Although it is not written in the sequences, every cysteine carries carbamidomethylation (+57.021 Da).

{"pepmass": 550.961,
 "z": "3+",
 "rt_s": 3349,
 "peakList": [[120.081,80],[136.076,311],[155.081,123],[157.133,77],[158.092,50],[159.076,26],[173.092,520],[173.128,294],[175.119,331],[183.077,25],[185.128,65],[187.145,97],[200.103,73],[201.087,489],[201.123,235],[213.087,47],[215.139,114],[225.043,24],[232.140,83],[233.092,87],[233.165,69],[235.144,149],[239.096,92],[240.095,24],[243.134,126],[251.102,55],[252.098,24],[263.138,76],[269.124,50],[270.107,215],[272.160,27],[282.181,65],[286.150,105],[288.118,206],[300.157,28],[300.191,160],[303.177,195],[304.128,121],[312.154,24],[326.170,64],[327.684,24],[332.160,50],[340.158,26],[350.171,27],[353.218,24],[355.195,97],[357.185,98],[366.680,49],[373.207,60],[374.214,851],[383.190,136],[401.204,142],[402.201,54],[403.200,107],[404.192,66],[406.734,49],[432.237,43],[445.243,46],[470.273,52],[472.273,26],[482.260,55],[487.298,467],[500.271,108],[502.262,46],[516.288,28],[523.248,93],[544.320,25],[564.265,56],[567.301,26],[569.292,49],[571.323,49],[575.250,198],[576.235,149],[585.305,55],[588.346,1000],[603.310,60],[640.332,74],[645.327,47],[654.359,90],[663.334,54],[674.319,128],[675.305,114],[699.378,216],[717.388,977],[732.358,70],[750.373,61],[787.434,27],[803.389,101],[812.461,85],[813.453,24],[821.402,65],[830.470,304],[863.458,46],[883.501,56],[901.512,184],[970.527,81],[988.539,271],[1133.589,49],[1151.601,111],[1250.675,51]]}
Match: AESIVYSALETLAQR
Assignment confidence: almost certain, 99%
Mods: none
Share of listed intensity explained: 79%
Observed mass: 1649.861 Da
Peptide ends: one end was not made by the enzyme
Fragment annotation: y1 at 175.119, y2 at 303.177, y3 at 374.214, y4 at 487.298, y5 at 588.346, y6 at 717.388, y7 at 830.470, y8 at 901.512, y9 at 988.539, y10 at 1151.601, y11 at 1250.675, b2 at 201.087, b3 at 288.118, b4 at 401.204, b5 at 500.271, b6 at 663.334, b7 at 750.373, b8 at 821.402, y1-NH3 at 158.092, y2-NH3 at 286.150, y3-NH3 at 357.185, y4-NH3 at 470.273, y5-NH3 at 571.323, y6-H2O at 699.378, y7-H2O at 812.461, y7-NH3 at 813.453, y7-H2O^2 at 406.734, y8-H2O at 883.501, y9-H2O at 970.527, y10-H2O at 1133.589, y10-H2O^2 at 567.301, b2-H2O at 183.077, b3-H2O at 270.107, b4-H2O at 383.190, b5-H2O at 482.260, b6-H2O at 645.327, b7-H2O at 732.358, b8-H2O at 803.389, a2 at 173.092, a4 at 373.207, a5 at 472.273, int(AL-CO) at 157.133, int(SA) at 159.076, int(SI-CO) at 173.128, int(AL) at 185.128, int(TL-CO) at 187.145, int(AQ) at 200.103, int(SI) at 201.123, int(TL) at 215.139, int(YS-H2O) at 233.092, int(VY-CO) at 235.144, int(LE) at 243.134, int(YS) at 251.102, int(VY) at 263.138, int(SAL) at 272.160, int(SIV-H2O) at 282.181, int(SIV) at 300.191, int(VYS-H2O) at 332.160, int(VYS) at 350.171, immonium Y at 136.076

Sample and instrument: Recorded for this sample: method: data-dependent acquisition. Cleaved with trypsin. Fragmentation used: HCD.